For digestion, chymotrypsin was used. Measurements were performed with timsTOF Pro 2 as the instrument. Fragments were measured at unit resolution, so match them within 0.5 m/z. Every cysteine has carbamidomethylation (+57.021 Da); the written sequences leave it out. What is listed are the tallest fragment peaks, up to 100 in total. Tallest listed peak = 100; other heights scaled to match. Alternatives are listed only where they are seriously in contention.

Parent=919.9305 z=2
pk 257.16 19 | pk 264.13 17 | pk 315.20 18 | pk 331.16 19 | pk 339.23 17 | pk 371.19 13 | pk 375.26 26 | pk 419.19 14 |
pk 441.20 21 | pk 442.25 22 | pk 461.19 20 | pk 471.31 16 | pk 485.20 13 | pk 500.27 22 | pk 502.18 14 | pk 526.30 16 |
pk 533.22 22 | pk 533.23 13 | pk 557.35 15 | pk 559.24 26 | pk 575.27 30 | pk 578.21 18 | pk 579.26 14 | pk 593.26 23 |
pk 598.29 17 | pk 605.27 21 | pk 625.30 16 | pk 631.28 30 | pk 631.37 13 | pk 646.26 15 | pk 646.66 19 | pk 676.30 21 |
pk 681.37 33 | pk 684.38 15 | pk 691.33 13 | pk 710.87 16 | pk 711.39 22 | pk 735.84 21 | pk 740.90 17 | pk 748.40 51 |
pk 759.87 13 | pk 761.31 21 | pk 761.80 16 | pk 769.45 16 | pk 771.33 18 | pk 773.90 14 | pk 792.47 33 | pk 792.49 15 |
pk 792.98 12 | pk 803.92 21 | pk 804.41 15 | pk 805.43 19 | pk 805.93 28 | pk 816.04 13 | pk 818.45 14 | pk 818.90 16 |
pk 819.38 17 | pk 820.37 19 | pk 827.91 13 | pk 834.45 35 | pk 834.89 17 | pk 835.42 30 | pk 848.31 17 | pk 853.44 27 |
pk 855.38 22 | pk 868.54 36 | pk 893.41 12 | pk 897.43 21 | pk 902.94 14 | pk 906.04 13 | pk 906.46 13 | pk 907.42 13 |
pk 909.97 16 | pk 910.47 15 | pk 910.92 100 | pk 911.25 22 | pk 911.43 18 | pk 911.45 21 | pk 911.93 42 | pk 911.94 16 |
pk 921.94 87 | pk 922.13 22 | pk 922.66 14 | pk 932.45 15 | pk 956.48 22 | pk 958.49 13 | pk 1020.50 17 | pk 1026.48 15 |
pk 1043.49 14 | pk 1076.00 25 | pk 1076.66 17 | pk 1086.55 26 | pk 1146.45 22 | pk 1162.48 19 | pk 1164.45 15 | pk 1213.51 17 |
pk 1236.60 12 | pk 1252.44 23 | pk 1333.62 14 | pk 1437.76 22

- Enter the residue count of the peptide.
  Its length is 17 residues.

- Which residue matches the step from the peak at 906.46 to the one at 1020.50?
  The difference is 114.04, which corresponds to asparagine (N), residue mass 114.04.

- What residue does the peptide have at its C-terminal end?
  Leucine or isoleucine, written L/I.

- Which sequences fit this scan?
  TAMDNASKNASEMIDKL
Certainty: 98%

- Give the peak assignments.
  375.26: y3
419.19: b4
471.31: y4-NH3
533.22: b5
575.27: y10²⁺
691.33: b7
710.87: y13²⁺
748.40: y6
818.45: y7-NH3
819.38: b8
906.46: y8
910.92: precursor-H2O²⁺
1020.50: y9
1333.62: b13-H2O

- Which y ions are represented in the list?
  y3, y6, y8, y9, y10 and y13.

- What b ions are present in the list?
  b4, b5, b7 and b8.

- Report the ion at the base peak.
  That peak, m/z 910.92, is precursor-H2O²⁺: the whole peptide after loss of water.